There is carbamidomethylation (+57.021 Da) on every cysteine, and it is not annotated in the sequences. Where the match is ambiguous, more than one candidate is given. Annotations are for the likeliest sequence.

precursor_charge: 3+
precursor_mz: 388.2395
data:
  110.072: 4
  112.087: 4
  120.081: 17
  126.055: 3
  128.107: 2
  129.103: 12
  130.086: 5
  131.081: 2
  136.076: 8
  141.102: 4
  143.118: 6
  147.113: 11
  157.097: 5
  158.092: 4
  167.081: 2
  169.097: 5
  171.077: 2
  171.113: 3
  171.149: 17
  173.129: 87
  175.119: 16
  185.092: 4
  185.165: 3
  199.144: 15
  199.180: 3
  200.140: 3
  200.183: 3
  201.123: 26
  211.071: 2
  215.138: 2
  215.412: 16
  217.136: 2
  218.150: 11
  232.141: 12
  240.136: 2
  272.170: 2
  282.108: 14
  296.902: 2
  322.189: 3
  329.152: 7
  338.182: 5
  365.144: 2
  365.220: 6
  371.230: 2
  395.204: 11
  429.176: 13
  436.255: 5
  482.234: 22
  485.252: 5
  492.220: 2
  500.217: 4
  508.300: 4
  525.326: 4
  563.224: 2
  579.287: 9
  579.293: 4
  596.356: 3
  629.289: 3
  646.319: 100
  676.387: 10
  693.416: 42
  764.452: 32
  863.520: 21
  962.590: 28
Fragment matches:
- 175.12: y1 +R
- 272.17: y2 +P
- 525.33: y4 +PR
- 693.42: y6 +PA
- 764.45: y7 +A
- 863.52: y8 +V
- 962.59: y9 +V
- 201.12: b2 +SL
- 158.09: y1-NH3
- 508.30: y4-NH3
- 676.39: y6-NH3
- 173.13: a2
- 141.10: internal AP-CO
- 143.12: internal VA-CO
- 169.10: internal AP
- 171.11: internal VA
- 171.15: internal VV-CO
- 199.14: internal VV
- 240.14: internal APA
- 112.09: Imm-R-NH3
Peptide: SLVVAPAPRPR
Assignment confidence: 0.99
PTMs: none
Elemental formula: C52H91N17O13
Theoretical neutral mass: 1161.6982 Da
Intensity explained: 48%
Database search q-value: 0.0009
Protein's organism: Brachypodium distachyon

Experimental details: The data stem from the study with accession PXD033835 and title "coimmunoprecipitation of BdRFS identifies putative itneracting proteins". Species sampled: Brachypodium distachyon. Sample conditions: material: leaf; health: healthy; extract: co-immunoprecipitation eluate, in-gel trypsin digest. The peptides come from proteins digested with trypsin. The mass spectrometer used for acquisition was Q Exactive HF. Charge deconvolution was applied to those fragments whose charge was readable.